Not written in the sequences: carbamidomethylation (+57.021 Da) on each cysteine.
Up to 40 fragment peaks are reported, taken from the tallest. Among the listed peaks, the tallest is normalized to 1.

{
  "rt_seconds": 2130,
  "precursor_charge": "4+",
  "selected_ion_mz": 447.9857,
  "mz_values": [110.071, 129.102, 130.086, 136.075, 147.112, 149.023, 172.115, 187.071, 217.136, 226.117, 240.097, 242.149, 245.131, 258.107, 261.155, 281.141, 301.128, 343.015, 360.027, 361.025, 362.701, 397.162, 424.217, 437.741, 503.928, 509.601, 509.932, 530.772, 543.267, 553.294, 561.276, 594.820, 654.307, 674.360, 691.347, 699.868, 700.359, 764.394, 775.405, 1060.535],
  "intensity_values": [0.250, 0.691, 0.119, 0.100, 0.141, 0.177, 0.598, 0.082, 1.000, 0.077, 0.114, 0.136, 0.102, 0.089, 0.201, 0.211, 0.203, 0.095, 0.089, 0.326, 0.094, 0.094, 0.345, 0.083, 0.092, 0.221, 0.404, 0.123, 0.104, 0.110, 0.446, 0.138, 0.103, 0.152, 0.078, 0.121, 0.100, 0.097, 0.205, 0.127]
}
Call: MIQEVKGEVTIHYNK - 0.99
Modifications: none | Molecular formula: C79H129N21O24S | Precursor error: -5.8 ppm | Taxon: Homo sapiens | Order not shown by the fragments: Q3-V5, G7-E8
Peaks accounted for: 147.112 -> y1, 261.155 -> y2, 424.217 -> y3, 561.276 -> y4, 281.141 -> y4^2+, 674.360 -> y5, 775.405 -> y6, 437.741 -> y7^2+, 1060.535 -> y9, 530.772 -> y9^2+, 594.820 -> y10^2+, 553.294 -> y14^3+, 245.131 -> b2, 129.102 -> y1-H2O, 130.086 -> y1-NH3, 543.267 -> y4-H2O, 699.868 -> y12-H2O^2+, 700.359 -> y12-NH3^2+, 764.394 -> y13-NH3^2+, 217.136 -> a2, 187.071 -> internal-GE, 240.097 -> internal-QE-H2O, 242.149 -> internal-IQ, 258.107 -> internal-QE, 301.128 -> internal-HY, 110.071 -> imm(H), 136.075 -> imm(Y)

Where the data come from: Source organism: Homo sapiens. Digest: trypsin. Fragmentation: HCD.